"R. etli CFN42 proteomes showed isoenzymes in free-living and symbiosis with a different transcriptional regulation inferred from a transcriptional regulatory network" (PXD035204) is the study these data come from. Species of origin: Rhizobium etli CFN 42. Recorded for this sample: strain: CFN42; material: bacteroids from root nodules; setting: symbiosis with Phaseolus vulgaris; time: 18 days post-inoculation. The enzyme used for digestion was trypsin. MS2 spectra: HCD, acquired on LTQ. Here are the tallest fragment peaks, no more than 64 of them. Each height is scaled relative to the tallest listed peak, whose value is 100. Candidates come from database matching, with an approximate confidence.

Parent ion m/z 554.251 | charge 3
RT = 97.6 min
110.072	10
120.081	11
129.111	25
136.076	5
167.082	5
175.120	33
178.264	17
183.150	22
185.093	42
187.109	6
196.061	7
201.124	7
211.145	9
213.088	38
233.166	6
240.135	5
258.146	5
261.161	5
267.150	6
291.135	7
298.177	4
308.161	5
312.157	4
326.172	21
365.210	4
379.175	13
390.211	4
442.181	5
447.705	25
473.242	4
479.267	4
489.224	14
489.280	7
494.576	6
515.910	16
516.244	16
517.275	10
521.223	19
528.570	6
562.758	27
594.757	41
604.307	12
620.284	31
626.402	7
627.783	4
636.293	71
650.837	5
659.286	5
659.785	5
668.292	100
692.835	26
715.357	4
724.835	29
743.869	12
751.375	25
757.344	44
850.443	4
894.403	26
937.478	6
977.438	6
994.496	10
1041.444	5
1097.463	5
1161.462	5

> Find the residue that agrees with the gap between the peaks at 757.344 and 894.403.
The residue mass of histidine (H) is 137.059, which matches the gap of 137.059.

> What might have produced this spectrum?
DPIFFM[Oxidation]HHCNIDR
Assignment confidence: 99%
Not ruled out: n/a

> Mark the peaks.
110.072 imm H, 120.081 imm F, 175.120 y1+, 183.150 int(PI-CO), 185.093 a2+, 211.145 int(PI), 213.088 b2+, 233.166 int(IF-CO), 261.161 int(IF), 298.177 a3+, 308.161 b3-H2O+, 326.172 b3+, 379.175 y6++, 442.181 int(FFM[Oxidation]), 447.705 y7++, 473.242 b4+, 489.224 y8-CH4SO++, 515.910 y12+++, 516.244 y12+++ iso1, 517.275 y4+, 521.223 y8++, 562.758 y9-CH4SO++, 594.757 y9++, 620.284 y5+, 636.293 y10-CH4SO++, 659.286 y10-H2O++, 659.785 y10-NH3++, 668.292 y10++, 692.835 y11-CH4SO++, 724.835 y11++, 757.344 y6+, 894.403 y7+, 977.438 y8-CH4SO+